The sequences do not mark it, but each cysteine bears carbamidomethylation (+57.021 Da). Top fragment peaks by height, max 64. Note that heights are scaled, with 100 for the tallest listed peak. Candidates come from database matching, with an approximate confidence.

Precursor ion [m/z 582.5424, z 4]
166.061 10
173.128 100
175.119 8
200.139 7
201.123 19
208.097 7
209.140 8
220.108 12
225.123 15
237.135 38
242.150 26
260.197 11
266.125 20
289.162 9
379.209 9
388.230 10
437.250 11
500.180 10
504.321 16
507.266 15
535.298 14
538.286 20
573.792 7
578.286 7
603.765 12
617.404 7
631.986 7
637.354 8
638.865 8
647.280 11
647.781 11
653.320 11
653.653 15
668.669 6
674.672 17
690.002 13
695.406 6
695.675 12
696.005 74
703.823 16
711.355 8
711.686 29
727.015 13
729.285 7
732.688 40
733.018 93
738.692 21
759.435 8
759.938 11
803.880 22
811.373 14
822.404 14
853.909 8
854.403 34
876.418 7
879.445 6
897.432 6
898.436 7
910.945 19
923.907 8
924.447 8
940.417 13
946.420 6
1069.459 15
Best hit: LQGAHLTSILSHEEQ[Deamidated]M[Oxidation]FVNR
P(correct): 99%
Molecular formula: C100H159N29O33S
Calculated mass: 2326.1376 Da
Backbone bonds with an ion: 16 of 19
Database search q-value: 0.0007
Source protein: Versican core protein (VCAN, P13611)
Protein positions: 3199-3218
Protein's organism: Homo sapiens
Observed mass: 2326.140 Da
Stretches of unproven order: G3-A4, S8-I9, Q15-M16
Marked peaks: y1 (175.12), y2 (289.16), y3 (388.23), y4 (535.30), y6 (811.37), y7 (940.42), y8 (1069.46), y9^2 (603.77), y10^2 (647.28), y11^2 (703.82), y13^2 (803.88), y14^2 (854.40), y15^2 (910.95), y16^3 (653.32), y18^3 (696.01), y19^3 (738.69), b2 (242.15), b5 (507.27), y7-64 (876.42), y14-64^2 (822.40), b2-17 (225.12), prec-17^4 (578.29), internal GAH (266.13), internal GAHL (379.21), y10^2+i (647.78), y16^3+i (653.65)

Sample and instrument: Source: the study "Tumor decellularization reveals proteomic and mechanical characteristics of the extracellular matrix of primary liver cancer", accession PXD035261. Material from Homo sapiens was analysed. Cleaved with trypsin. Mass spectrometer Orbitrap Fusion Lumos, fragmentation HCD.